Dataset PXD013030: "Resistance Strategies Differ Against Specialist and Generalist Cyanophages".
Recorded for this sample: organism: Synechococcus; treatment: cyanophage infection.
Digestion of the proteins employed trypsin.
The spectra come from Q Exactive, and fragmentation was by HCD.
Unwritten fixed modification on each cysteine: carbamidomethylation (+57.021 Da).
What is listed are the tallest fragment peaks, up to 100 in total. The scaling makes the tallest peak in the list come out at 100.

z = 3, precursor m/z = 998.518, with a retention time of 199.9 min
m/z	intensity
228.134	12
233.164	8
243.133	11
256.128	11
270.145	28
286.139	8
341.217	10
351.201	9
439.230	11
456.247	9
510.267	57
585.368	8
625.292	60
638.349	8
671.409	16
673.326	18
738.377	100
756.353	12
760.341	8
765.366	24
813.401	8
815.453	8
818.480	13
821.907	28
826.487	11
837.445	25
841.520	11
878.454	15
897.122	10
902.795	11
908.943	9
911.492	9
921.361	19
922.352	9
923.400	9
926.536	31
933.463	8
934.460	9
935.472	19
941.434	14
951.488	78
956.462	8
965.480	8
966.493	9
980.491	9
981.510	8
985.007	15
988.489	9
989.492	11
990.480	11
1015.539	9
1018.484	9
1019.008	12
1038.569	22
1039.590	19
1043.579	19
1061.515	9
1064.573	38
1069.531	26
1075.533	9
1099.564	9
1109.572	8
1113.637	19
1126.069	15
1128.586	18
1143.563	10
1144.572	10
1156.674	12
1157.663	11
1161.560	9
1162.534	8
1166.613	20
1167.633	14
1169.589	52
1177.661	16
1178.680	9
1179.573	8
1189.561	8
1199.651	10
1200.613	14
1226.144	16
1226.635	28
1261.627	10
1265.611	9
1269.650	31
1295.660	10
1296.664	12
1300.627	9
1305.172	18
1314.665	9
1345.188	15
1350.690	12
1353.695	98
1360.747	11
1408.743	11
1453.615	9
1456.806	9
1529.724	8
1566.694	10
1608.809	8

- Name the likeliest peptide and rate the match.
  SSLPASLSLTRPCSETELLNVIN(+0.98)ATYR
Confidence: 99%

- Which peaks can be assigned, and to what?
  - 439.230: y3+
- 510.267: y4+
- 625.292: y5+
- 738.377: y6+
- 837.445: y7+
- 951.488: y8+
- 1064.573: y9+
- 1177.661: y10+
- 1019.008: y17++
- 1069.531: y18++
- 1126.069: y19++
- 1169.589: y20++
- 1226.144: y21++
- 1269.650: y22++
- 1305.172: y23++
- 1353.695: y24++
- 902.795: y24+++
- 456.247: b5+
- 1113.637: b11+
- 908.943: b17++
- 965.480: b18++
- 1128.586: b21++
- 934.460: y8-NH3+
- 1296.664: y23-NH3++
- 1345.188: y24-NH3++
- 270.145: b3-H2O+
- 638.349: b7-H2O+
- 228.134: int(LN)
- 243.133: int(EL)
- 256.128: int(PAS)
- 341.217: int(LLN)
- 1226.635: y21++ isotope